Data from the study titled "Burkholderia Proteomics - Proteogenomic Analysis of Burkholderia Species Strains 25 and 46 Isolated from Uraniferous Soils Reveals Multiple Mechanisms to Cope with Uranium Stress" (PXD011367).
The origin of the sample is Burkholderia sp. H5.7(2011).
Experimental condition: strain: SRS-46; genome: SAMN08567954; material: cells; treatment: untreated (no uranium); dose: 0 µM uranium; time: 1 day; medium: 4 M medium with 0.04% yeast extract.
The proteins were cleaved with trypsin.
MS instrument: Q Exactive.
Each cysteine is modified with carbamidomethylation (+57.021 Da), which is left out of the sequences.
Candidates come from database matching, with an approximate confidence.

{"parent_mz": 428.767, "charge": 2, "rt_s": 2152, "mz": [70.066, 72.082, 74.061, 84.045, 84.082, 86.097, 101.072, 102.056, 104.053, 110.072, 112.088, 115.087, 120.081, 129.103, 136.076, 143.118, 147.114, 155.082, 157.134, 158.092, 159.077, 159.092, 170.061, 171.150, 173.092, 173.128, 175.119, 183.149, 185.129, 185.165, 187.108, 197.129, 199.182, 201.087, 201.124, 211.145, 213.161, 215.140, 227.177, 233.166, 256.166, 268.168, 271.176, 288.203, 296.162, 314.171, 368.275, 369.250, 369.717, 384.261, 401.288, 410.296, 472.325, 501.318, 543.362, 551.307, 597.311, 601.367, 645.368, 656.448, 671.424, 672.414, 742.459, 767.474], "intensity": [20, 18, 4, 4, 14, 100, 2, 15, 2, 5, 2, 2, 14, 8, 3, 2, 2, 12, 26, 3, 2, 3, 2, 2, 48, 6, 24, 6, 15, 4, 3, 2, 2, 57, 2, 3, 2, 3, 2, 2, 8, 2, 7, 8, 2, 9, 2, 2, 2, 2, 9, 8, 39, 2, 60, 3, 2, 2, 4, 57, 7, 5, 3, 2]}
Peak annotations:
y1: 175.119
y2: 288.203
y3: 401.288
y4: 472.325
y5: 543.362
y6: 656.448
b2: 201.087
b3: 314.171
y1-17: 158.092
y2-17: 271.176
y3-17: 384.261
y7-18: 767.474
b3-18: 296.162
a2: 173.092
LA-28 internal: 157.134
LA internal: 185.129
IL-28 internal: 199.182
IL internal: 227.177
LAA internal: 256.166
LAAI internal: 369.250
imm E-18: 84.045
imm L/I: 86.097
imm E: 102.056
imm R-17: 112.088
Assignment: AELAAILR
Estimated probability: 95%
Calculated monoisotopic mass: 855.5178 Da
Matched intensity: 73%
Observed mass: 855.519 Da